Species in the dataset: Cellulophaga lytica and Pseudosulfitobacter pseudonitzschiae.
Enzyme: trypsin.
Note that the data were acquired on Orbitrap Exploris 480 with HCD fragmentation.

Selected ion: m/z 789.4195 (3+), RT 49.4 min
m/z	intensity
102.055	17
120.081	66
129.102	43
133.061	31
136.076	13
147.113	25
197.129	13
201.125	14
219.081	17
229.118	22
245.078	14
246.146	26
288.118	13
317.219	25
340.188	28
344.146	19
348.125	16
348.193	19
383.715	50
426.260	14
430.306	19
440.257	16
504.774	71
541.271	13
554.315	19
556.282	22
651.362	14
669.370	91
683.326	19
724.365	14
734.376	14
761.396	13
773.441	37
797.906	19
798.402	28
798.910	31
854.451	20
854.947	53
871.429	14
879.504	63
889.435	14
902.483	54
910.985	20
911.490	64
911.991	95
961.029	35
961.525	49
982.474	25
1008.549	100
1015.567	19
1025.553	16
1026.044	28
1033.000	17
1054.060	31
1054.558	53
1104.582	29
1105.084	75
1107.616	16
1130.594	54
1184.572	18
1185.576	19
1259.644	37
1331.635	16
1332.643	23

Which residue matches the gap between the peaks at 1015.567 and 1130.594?
Spacing 115.027 -> aspartate (D), residue mass 115.027.

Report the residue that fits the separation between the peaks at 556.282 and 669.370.
It works out to 113.088, which fits leucine or isoleucine (L/I) (residue mass 113.084).

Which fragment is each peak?
y1+ = 147.11 | y3+ = 317.22 | y4+ = 430.31 | y7+ = 773.44 | y8+ = 902.48 | y9+ = 1015.57 | y10+ = 1130.59 | y11+ = 1259.64 | b5+ = 556.28 | b6+ = 669.37 | b7++ = 383.72 | b8+ = 879.50 | b8++ = 440.26 | b9+ = 1008.55 | b9++ = 504.77 | b10+ = 1107.62 | b10++ = 554.32 | y1-H2O+ = 129.10 | b6-H2O+ = 651.36 | internal ELP = 340.19 | internal VED = 344.15 | internal PLEVED = 683.33 | Imm-E = 102.06

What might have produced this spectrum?
NVRGELPLEVEDLEDEVLGLK
Est. probability: 0.99

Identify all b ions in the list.
b5, b6, b7, b8, b9 and b10.